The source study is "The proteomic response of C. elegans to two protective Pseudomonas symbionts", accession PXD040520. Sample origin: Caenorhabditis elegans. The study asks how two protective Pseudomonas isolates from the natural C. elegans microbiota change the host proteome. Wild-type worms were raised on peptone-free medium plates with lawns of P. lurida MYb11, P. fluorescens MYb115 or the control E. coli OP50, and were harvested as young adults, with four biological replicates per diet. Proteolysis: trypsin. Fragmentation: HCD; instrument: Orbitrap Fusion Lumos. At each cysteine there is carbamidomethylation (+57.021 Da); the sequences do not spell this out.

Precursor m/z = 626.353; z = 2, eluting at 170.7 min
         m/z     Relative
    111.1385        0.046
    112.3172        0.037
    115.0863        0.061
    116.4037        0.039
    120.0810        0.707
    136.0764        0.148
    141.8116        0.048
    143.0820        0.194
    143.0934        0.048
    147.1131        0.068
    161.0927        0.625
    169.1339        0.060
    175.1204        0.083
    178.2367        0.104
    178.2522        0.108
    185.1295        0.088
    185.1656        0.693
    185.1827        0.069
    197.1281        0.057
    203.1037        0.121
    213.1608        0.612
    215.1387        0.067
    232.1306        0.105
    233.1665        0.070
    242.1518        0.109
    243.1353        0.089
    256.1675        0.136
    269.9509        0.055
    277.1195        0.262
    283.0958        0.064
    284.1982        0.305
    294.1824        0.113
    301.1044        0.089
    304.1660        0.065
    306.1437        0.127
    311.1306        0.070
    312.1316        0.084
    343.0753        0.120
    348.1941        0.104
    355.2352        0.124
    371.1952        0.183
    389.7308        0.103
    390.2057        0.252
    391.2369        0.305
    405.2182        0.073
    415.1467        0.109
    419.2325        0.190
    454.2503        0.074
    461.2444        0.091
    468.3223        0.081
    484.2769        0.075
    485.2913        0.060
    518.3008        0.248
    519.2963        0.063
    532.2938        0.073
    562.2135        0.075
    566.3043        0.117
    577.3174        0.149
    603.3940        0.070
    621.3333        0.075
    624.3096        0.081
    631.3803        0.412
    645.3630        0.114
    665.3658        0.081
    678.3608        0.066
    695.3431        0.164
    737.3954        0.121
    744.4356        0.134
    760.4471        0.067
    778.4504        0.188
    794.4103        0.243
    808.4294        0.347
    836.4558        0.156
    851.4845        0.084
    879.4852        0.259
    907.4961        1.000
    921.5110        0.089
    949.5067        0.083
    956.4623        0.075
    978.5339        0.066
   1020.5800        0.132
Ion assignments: 161.0927 -> y2, 232.1306 -> y3, 621.3333 -> y6, 213.1608 -> b2, 284.1982 -> b3, 355.2352 -> b4, 518.3008 -> b5, 631.3803 -> b6, 778.4504 -> b7, 907.4961 -> b8, 1020.5800 -> b9, 143.0820 -> y2-H2O, 760.4471 -> b7-H2O, 185.1656 -> a2, 185.1295 -> LA internal, 215.1387 -> EL-CO internal, 243.1353 -> EL internal, 256.1675 -> LAA internal, 277.1195 -> FE internal, 306.1437 -> AAY internal, 348.1941 -> AYL internal, 390.2057 -> LFE internal, 419.2325 -> LAAY internal, 461.2444 -> FELA internal, 120.0810 -> imm. F, 136.0764 -> imm. Y
Peptide call: VLAAYLFELAAA (prob. 99%)
PTMs: none; Formula: C61H94N12O16; Calculated monoisotopic mass: 1250.6911 Da; Bond coverage: 9 of 11; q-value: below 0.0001; Source protein: Peptidase M20 dimerisation domain-containing protein (CELE_Y71H2AM.11, Q9BL46); Location: 461-472; Organism: Caenorhabditis elegans; Order not fixed by the main ion series: V1-L2